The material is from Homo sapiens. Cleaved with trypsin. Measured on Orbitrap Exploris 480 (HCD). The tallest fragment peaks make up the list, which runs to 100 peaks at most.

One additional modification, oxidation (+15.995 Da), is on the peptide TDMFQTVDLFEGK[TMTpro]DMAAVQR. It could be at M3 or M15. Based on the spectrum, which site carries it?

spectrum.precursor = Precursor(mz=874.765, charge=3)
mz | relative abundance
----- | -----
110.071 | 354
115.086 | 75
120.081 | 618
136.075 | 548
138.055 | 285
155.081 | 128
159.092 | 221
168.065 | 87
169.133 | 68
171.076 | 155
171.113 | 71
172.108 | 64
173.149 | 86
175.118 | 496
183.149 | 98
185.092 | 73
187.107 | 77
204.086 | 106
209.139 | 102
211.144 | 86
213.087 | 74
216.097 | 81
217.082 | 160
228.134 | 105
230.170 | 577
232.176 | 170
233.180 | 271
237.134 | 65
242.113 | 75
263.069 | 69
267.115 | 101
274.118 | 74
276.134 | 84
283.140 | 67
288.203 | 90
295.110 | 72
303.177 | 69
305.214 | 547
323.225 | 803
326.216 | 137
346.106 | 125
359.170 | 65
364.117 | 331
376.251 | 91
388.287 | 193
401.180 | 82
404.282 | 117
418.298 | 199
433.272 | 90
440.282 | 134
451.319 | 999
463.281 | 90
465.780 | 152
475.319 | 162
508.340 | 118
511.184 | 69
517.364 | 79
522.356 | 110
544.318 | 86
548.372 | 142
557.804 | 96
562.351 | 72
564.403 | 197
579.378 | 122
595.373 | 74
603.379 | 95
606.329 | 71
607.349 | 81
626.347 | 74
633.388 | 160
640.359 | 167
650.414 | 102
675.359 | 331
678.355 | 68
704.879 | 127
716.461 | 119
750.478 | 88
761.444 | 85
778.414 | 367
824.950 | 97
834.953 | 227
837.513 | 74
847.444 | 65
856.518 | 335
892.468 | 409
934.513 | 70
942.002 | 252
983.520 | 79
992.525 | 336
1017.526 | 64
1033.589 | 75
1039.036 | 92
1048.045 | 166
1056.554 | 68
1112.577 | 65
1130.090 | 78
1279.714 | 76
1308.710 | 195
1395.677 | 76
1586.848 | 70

The modification is located at M3, i.e. TDM[Oxidation]FQTVDLFEGK[TMTpro]DMAAVQR. A fit to y11++ at 778.414, y13++ at 892.468 and y15++ at 992.525 is obtained with M3 and not with M15.

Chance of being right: 0.99
Fragment assignments:
imm(F)	120.081
whole tag	305.214
y1	175.118
y13++	892.468
y11++	778.414
y15++	992.525
y6	675.359
b3	364.117
y14++	942.002
y12++	834.953
y9++	640.359
y16-NH3++	1048.045
b2	217.082
y10++	704.879
b3-H2O	346.106
y5	544.318
y15-H2O++	983.520
y17++	1130.090
y9	1279.714
b4	511.184
y2	303.177
y16++	1056.554